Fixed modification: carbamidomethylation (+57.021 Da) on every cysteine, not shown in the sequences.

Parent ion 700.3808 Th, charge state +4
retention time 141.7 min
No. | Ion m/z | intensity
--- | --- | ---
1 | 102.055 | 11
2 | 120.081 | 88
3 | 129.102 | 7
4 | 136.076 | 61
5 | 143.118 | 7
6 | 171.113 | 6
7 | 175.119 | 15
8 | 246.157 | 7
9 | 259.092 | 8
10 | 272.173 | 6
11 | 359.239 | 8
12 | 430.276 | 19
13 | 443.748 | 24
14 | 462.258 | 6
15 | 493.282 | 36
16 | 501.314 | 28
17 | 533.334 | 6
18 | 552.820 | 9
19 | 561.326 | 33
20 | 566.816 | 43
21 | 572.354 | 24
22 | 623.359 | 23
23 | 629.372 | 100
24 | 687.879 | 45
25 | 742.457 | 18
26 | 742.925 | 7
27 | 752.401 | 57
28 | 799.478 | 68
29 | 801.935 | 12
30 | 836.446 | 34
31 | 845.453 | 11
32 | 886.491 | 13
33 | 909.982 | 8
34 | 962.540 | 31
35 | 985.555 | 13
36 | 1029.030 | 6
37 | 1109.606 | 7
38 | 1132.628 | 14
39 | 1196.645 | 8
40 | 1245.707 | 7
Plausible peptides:
#1 RPAHVPLDVFLEEVSFYGLGAAALAR | 99%
Monoisotopic mass: 2797.4915 Da
Intensity explained: 97%
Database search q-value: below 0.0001
Protein: Potassium voltage-gated channel subfamily A member 7 (Kcna7, Q17ST2)
Protein positions: 112-137
Residues the ladder does not order: R1-H4, P6-D8
Fragment assignments:
629.37 y7
120.08 immonium F
799.48 y9
136.08 immonium Y
752.40 b13++
687.88 b12++
566.82 b10++
493.28 b9++
836.45 b15-H2O++
561.33 b5
962.54 y10
501.31 y5
443.75 b8++
572.35 y6
623.36 b11++
430.28 y4
742.46 y8
175.12 y1
1132.63 b10
886.49 b8
985.56 b9
801.94 b14++
845.45 b15++
102.06 immonium E
359.24 y3
1196.65 y12
259.09 EE internal
909.98 b16-H2O++
143.12 GL-CO internal
246.16 y2
1109.61 y11
1245.71 b11
171.11 GL internal
533.33 a5
1029.03 b18++
462.26 b4

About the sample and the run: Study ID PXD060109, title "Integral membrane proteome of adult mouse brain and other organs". Species sampled: Mus musculus. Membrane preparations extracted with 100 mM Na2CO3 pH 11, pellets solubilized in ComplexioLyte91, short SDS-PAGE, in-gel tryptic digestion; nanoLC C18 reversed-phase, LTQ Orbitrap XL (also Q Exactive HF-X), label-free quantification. Conditions of this sample: genotype: wild type; material: skeletal muscle; extract: integral membrane fraction (carbonate-extracted); time: adult. Proteolytic enzyme: trypsin.